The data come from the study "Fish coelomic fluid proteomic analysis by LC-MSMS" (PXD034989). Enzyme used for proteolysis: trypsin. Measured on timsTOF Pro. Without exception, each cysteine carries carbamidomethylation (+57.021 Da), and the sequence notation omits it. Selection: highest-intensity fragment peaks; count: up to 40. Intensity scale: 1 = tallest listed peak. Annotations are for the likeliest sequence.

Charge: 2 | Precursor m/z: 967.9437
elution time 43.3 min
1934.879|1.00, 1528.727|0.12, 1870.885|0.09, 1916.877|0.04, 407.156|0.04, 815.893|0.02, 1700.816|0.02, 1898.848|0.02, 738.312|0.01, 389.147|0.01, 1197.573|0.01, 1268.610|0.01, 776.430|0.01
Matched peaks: y6 = 776.430 | y9 +EEY = 1197.573 | y10 +A = 1268.610 | y12 +PY = 1528.727 | y14 +AT = 1700.816 | b4 = 407.156 | b7 +PYA = 738.312 | b4-H2O = 389.147 | precursor = 1934.879
Candidates:
  SM(+15.99)ATPYAEEYKEQLMK | good
Monoisotopic mass: 1933.8802 Da | Precursor error: -3.8 ppm | Intensity explained: 88% | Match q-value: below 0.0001 | Observed mass: 1933.873 Da | Order taken from the database: S1-M2, A3-T4, P5-Y6, E8-Y10, K11-K16